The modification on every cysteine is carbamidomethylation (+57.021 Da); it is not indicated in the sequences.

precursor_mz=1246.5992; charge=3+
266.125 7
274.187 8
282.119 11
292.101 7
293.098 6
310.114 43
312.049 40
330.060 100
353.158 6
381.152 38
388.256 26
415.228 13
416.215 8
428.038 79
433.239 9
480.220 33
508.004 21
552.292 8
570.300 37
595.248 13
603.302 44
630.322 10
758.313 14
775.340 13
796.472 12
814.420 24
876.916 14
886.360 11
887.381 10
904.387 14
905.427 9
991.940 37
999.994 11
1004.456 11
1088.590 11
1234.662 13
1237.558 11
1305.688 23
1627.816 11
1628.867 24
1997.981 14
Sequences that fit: {"N[Deamidated]GHAVDYQTGPIIWGEPGTNGQHAFYQLIHQGTK as its M+2 isotope": "90%"}
Molecular formula: C168H243N47O51
Bonds covered: 12 of 33
Neutral mass: 3736.776 Da (M+2 peak)
Peak labels:
433.239: y4
570.300: y5
796.472: y7
1234.662: y10
1305.688: y11
1627.816: y14
814.420: y14(2+)
310.114: b3
381.152: b4
480.220: b5
595.248: b6
758.313: b7
886.360: b8
415.228: y4-18
416.215: y4-17
552.292: y5-18
292.101: b3-18
1237.558: b12-17
282.119: a3
353.158: a4
266.125: internal-GHA

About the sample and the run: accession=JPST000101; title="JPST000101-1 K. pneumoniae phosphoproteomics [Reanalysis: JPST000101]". organism=Klebsiella pneumoniae. Recorded for this sample: extract: phosphopeptide enrichment. Digestion protease: trypsin. Run on TripleTOF 5600.